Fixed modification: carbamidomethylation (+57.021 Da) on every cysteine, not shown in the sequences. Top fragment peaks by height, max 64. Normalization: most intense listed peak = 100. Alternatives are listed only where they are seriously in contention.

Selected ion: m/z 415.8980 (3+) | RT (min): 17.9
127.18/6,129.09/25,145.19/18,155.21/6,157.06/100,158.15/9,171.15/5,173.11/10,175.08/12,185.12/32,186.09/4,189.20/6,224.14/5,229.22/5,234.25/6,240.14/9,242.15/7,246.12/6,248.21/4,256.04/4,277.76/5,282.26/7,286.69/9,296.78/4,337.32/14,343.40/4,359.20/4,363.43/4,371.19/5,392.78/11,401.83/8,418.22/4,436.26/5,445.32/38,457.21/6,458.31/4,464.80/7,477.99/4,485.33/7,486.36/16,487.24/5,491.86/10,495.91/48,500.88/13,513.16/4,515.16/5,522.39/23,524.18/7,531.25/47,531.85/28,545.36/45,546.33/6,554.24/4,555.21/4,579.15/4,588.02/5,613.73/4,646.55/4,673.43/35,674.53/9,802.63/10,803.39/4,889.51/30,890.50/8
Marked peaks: 175.08 y1, 246.12 y2, 359.20 y3, 545.36 y5, 673.43 y6, 337.32 y6²⁺, 401.83 y7²⁺, 889.51 y8, 445.32 y8²⁺, 495.91 y9²⁺, 531.25 y10²⁺, 588.02 y11²⁺, 185.12 b2, 500.88 b10²⁺, 522.39 y10-H2O²⁺, 491.86 b10-H2O²⁺, 157.06 y1-H2O or a2, 546.33 y5 M+1, 674.53 y6 M+1, 890.50 y8 M+1
Rank 1: ALATSEKEGLAR (99%)
Precursor error: -0.2 ppm; Matched intensity: 61%; Bond coverage: 10 of 11; Measured neutral mass: 1244.672 Da; Order not shown by the fragments: E8-G9

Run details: The sample was prepared from Methylorubrum extorquens PA1. Enzymatic digestion was performed using trypsin. Spectra were acquired by HCD fragmentation; the instrument was Orbitrap Fusion. MS2 resolution: low (0.5 m/z tolerance).